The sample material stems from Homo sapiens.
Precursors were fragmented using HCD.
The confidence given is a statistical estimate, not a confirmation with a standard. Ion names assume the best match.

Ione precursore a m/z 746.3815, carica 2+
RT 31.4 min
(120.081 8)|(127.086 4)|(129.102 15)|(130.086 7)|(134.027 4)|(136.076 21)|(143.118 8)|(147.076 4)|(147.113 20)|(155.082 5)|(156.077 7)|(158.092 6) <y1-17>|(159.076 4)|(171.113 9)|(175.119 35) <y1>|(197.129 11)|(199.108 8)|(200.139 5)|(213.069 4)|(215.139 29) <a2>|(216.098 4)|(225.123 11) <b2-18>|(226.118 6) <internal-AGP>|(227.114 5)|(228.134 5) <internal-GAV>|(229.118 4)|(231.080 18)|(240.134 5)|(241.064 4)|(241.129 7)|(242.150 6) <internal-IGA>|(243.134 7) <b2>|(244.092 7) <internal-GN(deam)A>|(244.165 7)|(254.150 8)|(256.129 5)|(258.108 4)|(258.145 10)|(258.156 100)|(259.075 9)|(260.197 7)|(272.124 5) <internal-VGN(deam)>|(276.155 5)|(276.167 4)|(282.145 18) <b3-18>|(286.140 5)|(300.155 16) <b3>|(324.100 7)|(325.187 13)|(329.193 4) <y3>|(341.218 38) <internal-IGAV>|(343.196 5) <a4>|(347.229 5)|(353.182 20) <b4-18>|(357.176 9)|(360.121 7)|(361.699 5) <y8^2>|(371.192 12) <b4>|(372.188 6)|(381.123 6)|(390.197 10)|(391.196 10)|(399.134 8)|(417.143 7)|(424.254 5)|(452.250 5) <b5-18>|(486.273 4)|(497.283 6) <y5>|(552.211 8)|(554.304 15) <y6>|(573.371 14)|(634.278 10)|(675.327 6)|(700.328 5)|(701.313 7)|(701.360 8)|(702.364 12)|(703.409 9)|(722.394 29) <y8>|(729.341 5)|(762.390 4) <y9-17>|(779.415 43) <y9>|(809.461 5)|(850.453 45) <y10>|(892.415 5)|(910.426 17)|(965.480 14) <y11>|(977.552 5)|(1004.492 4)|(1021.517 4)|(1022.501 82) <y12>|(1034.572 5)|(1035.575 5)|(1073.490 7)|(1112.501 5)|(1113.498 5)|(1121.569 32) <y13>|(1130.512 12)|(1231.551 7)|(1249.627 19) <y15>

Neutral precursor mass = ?
M = (m/z − 1.00728) × 2 = 1490.748 Da.

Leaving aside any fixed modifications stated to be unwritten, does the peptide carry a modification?
Yes, report deamidation on N7.

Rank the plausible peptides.
EIGAVGN(deam)AGPAGPAGPR
Chance of being right: 0.99

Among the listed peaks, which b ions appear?
b2, b3 and b4.